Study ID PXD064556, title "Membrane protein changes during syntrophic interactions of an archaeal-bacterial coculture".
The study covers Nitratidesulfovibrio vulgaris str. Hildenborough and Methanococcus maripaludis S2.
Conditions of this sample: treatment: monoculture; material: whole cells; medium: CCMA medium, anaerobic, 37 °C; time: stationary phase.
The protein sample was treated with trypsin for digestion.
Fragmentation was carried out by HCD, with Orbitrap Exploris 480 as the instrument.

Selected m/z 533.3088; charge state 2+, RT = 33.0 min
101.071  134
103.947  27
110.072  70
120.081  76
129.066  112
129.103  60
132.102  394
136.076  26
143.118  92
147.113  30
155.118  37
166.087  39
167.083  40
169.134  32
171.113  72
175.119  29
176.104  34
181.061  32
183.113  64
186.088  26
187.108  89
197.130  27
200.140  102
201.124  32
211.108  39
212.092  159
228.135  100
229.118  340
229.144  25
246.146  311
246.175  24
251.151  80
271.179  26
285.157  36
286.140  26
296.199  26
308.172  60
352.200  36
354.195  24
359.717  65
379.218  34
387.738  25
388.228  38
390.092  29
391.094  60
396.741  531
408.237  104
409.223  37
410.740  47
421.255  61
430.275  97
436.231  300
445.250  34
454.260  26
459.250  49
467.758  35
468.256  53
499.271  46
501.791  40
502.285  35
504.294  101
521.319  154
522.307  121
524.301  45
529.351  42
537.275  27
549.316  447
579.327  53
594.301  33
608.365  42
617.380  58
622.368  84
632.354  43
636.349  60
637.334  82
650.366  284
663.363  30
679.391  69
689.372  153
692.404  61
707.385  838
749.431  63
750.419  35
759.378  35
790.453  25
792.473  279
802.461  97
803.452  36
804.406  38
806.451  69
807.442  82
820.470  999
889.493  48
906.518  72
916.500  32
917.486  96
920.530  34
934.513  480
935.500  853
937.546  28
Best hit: GAGIHITGLNL
Chance of being right: 75%
Lower-ranked matches: GAGIHITGLNI [25%]
Fragment annotation, assuming the first:
  101.07 a2
  110.07 imm. H
  129.07 b2
  132.10 y1
  143.12 internal-GI-28
  171.11 internal-GI
  186.09 b3
  228.14 y2-18
  229.12 y2-17
  246.15 y2
  251.15 internal-IH
  285.16 internal-GLN
  308.17 internal-GIH
  352.20 internal-HIT
  354.20 b8(2+)
  408.24 a5
  409.22 internal-HITG
  410.74 b9(2+)
  421.26 internal-GIHI
  436.23 b5
  459.25 b10-17(2+)
  467.76 b10(2+)
  521.32 a6
  524.30 p-18(2+)
  549.32 b6
  622.37 a7
  632.35 b7-18
  650.37 b7
  679.39 a8
  689.37 b8-18
  707.39 b8
  749.43 y7-18
  750.42 y7-17
  792.47 a9
  802.46 b9-18
  820.47 b9
  906.52 a10
  916.50 b10-18
  917.49 b10-17
  920.53 y9-17
  934.51 b10
  937.55 y9